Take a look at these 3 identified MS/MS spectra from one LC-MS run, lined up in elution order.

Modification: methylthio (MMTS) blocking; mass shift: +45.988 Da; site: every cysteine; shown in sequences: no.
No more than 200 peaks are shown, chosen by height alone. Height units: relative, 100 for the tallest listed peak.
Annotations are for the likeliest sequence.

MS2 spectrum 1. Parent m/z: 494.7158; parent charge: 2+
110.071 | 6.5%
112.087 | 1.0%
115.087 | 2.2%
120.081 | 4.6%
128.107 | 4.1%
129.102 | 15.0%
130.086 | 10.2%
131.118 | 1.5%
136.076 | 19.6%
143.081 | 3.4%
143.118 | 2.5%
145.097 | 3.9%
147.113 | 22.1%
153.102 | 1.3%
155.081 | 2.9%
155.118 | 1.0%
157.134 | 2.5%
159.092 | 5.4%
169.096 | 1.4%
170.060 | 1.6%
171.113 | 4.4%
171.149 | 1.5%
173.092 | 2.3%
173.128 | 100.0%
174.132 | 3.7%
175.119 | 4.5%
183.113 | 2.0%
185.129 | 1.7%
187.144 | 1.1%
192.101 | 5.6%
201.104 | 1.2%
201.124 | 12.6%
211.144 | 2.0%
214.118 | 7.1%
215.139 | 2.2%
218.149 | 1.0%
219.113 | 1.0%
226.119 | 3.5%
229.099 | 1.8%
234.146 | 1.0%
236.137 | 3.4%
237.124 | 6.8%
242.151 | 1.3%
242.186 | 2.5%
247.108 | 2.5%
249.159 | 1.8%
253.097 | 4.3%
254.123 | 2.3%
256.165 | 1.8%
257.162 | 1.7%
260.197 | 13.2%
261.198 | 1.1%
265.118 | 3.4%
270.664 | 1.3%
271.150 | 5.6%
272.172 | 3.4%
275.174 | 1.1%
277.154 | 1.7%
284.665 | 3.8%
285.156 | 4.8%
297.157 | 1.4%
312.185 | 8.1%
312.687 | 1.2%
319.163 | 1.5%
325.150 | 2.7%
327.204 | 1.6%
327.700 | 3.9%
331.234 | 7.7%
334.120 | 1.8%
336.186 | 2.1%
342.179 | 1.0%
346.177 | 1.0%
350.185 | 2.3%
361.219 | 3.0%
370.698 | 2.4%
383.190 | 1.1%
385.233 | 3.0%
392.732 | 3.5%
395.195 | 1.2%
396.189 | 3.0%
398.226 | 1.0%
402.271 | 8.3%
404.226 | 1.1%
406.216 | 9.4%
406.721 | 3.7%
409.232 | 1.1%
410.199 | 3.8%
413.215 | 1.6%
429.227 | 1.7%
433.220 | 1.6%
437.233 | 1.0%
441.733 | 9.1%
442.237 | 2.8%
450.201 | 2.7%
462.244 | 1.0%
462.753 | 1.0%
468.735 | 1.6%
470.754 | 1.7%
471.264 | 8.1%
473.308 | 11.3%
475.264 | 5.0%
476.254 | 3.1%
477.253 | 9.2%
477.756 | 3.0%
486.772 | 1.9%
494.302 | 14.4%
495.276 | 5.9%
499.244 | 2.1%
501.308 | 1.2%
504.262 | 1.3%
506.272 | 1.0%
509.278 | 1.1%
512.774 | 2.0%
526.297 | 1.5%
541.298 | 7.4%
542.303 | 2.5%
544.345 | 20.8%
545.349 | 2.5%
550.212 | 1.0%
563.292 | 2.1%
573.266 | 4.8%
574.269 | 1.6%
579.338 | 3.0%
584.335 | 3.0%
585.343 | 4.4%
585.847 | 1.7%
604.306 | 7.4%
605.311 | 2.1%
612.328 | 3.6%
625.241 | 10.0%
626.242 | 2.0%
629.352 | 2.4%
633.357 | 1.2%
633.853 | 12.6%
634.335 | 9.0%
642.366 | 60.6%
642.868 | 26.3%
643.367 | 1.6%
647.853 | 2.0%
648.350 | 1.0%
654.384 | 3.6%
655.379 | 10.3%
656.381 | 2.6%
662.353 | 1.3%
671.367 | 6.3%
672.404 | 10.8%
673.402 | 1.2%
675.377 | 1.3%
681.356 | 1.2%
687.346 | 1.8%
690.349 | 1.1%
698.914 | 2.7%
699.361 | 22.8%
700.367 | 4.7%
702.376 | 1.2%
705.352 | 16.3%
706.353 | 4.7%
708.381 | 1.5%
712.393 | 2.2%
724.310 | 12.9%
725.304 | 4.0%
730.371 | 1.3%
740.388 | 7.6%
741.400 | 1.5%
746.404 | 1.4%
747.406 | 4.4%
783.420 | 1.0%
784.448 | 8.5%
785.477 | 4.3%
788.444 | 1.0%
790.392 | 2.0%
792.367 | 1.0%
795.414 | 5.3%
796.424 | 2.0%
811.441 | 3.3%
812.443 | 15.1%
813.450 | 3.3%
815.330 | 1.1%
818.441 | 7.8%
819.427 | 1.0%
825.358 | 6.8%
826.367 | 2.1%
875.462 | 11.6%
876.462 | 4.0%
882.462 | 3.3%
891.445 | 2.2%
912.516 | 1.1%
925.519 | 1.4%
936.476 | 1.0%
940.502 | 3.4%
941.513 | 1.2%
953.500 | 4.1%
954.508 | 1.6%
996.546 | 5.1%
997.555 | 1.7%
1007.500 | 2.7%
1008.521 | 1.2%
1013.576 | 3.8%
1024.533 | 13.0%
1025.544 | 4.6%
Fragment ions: 175.119 (y1) | 361.219 (y3) | 625.241 (y5) | 724.310 (y6) | 825.358 (y7) | 265.118 (b2) | 257.162 (y2-NH3) | 247.108 (b2-H2O) | 346.177 (b3-H2O) | 237.124 (a2) | 112.087 (Imm-R-NH3) | 136.076 (Imm-Y) | 626.242 (y5 M+1) | 826.367 (y7 M+1)
Putative peptide: YTVCDSVR
Posterior probability: 90%
Probably co-isolated: SINRPMLQAAAALK, 3+, precursor 495.29. Ions: 147.113 (y1) | 201.124 (b2) | 260.197 (y2) | 331.234 (y3) | 402.271 (y4) | 471.264 (b4) | 473.308 (y5) | 544.345 (y6) | 672.404 (y7) | 699.361 (b6) | 812.443 (b7) | 940.502 (b8) | 1013.576 (y10)

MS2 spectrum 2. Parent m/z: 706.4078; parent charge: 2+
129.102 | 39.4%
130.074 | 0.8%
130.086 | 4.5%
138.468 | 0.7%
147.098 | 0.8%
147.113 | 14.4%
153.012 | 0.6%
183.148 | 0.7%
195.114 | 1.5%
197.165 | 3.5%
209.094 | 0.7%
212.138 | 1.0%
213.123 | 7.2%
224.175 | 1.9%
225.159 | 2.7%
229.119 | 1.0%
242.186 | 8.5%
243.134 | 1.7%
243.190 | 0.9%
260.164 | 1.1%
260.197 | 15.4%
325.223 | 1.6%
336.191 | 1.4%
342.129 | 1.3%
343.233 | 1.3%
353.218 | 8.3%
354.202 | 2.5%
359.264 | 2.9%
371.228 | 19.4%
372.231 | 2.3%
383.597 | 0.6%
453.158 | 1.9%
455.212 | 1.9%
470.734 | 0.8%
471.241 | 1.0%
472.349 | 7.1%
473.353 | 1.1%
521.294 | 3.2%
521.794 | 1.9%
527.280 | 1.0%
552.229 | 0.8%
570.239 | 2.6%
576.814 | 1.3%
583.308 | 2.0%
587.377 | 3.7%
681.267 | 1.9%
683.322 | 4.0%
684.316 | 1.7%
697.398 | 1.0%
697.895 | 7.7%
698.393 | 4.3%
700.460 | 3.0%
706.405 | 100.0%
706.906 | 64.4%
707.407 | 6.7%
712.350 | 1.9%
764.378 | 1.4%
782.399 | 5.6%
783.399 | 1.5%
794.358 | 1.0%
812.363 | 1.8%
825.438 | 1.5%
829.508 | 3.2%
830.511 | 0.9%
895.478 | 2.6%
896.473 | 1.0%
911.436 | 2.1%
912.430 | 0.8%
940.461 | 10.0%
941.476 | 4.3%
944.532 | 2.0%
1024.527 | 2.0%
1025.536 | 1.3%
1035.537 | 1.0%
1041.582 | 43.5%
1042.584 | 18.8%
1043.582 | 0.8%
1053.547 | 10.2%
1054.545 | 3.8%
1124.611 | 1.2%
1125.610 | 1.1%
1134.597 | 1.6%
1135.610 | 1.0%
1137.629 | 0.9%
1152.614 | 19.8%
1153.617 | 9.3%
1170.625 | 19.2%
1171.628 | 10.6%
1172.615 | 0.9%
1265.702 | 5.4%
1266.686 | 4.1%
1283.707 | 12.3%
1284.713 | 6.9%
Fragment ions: 147.113 (y1) | 260.197 (y2) | 359.264 (y3) | 472.349 (y4) | 587.377 (y5) | 700.460 (y6) | 829.508 (y7) | 944.532 (y8) | 1041.582 (y9) | 521.294 (y9++) | 1170.625 (y10) | 1283.707 (y11) | 242.186 (b2) | 371.228 (b3) | 583.308 (b5) | 712.350 (b6) | 825.438 (b7) | 940.461 (b8) | 470.734 (b8++) | 1053.547 (b9) | 527.280 (b9++) | 1152.614 (b10) | 576.814 (b10++) | 1265.702 (b11) | 129.102 (y1-H2O) | 130.086 (y1-NH3) | 1266.686 (y11-NH3) | 224.175 (b2-H2O) | 225.159 (b2-NH3) | 353.218 (b3-H2O) | 354.202 (b3-NH3) | 1035.537 (b9-H2O) | 1134.597 (b10-H2O) | 343.233 (a3) | 697.398 (precursor-H2O++) | 697.895 (precursor-NH3++) | 706.405 (precursor++) | 229.119 (int LD) | 243.134 (int LE) | 342.129 (int EPD) | 455.212 (int LEPD) | 471.241 (int ELDL) | 570.239 (int PDELD) | 683.322 (int PDELDL) | 243.190 (b2 M+1) | 372.231 (b3 M+1) | 473.353 (y4 M+1) | 521.794 (y9++ M+1) | 698.393 (precursor-NH3++ M+1) | 706.906 (precursor++ M+1) | 707.407 (precursor++ M+2) | 830.511 (y7 M+1) | 1042.584 (y9 M+1) | 1043.582 (y9 M+2) | 1054.545 (b9 M+1) | 1135.610 (b10-H2O M+1) | 1153.617 (b10 M+1) | 1171.628 (y10 M+1) | 1284.713 (y11 M+1)
Putative peptide: KLEPDELDLVLK
Posterior probability: 99%

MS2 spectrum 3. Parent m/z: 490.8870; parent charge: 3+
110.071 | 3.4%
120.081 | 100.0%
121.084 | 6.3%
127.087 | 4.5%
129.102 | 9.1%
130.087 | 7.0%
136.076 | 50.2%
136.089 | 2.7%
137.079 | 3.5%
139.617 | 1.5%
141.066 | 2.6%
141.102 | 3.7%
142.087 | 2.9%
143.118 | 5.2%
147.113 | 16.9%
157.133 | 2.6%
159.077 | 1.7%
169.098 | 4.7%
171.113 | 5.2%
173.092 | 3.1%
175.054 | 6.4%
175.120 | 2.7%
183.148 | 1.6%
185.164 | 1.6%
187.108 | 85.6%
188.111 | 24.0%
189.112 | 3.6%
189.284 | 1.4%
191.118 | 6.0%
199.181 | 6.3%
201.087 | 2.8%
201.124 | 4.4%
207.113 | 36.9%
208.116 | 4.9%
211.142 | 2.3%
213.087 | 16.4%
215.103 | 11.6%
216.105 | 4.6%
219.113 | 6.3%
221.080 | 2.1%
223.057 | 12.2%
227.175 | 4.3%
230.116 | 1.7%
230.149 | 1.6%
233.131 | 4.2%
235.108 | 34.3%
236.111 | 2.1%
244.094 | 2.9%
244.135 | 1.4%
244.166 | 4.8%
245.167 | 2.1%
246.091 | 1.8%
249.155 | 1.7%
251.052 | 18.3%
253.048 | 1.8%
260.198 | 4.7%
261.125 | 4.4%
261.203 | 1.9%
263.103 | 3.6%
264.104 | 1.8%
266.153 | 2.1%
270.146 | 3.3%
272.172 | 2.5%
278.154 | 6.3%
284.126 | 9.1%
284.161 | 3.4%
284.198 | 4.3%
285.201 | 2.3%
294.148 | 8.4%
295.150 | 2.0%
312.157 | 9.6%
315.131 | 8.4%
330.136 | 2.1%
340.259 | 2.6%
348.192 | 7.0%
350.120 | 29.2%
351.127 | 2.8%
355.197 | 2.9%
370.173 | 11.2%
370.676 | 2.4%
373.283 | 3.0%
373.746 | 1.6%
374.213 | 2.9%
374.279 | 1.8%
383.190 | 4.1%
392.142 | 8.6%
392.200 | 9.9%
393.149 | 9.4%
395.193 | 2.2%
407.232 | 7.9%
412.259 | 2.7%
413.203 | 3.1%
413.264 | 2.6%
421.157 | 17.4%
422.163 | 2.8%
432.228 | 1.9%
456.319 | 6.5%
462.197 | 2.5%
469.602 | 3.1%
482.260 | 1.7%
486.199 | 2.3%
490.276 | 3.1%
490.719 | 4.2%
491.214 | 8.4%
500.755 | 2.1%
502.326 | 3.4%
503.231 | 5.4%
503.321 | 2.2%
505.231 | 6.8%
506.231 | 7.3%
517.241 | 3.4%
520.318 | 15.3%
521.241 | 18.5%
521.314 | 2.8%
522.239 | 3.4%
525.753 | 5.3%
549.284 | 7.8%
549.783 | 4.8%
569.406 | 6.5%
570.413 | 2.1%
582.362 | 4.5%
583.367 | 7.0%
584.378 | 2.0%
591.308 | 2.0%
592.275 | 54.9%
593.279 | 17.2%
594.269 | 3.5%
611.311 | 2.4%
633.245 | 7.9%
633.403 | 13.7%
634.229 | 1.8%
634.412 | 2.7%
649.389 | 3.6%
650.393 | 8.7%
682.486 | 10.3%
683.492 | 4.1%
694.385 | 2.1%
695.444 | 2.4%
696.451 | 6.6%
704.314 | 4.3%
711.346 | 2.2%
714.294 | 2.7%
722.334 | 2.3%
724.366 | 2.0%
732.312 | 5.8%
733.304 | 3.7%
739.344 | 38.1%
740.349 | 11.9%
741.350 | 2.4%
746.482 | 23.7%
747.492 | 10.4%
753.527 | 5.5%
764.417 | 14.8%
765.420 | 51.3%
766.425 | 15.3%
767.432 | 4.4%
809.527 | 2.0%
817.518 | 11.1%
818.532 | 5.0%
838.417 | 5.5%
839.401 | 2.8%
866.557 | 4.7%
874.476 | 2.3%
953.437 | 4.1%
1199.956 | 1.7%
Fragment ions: 147.113 (y1) | 278.154 (y2) | 392.200 (y3) | 521.241 (y4) | 261.125 (y4++) | 592.275 (y5) | 739.344 (y6) | 370.173 (y6++) | 838.417 (y7) | 953.437 (y8) | 525.753 (y9++) | 251.052 (b2) | 350.120 (b3) | 421.157 (b4) | 633.245 (b6) | 732.312 (b7) | 129.102 (y1-H2O) | 130.087 (y1-NH3) | 503.231 (y4-H2O) | 517.241 (y9-NH3++) | 714.294 (b7-H2O) | 223.057 (a2) | 704.314 (a7) | 284.126 (int APD) | 312.157 (int PDV) | 315.131 (int AEN) | 383.190 (int VAPD) | 462.197 (int FAEN) | 120.081 (Imm-F) | 121.084 (Imm-F M+1) | 351.127 (b3 M+1) | 370.676 (y6++ M+1) | 422.163 (b4 M+1) | 522.239 (y4 M+1) | 593.279 (y5 M+1) | 740.349 (y6 M+1) | 741.350 (y6 M+2)
Putative peptide: TCVAPDVFAENMK
Posterior probability: 99%
Probably co-isolated: YALLLLM(+15.99)K, 2+, precursor 490.80. Ions: 235.108 (b2) | 294.148 (y2) | 348.192 (b3) | 407.232 (y3) | 520.318 (y4) | 633.403 (y5) | 746.482 (y6) | 817.518 (y7)

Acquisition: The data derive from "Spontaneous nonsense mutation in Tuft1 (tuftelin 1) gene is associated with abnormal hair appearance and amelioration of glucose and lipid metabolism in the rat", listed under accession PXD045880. The analysed material came from Rattus norvegicus. Experimental condition: strain: BXH6 recombinant inbred; material: liver; genotype: Tuft1 nonsense mutant. The proteins were cleaved with trypsin. The instrument in this experiment was Orbitrap Exploris 480; ions were fragmented by HCD.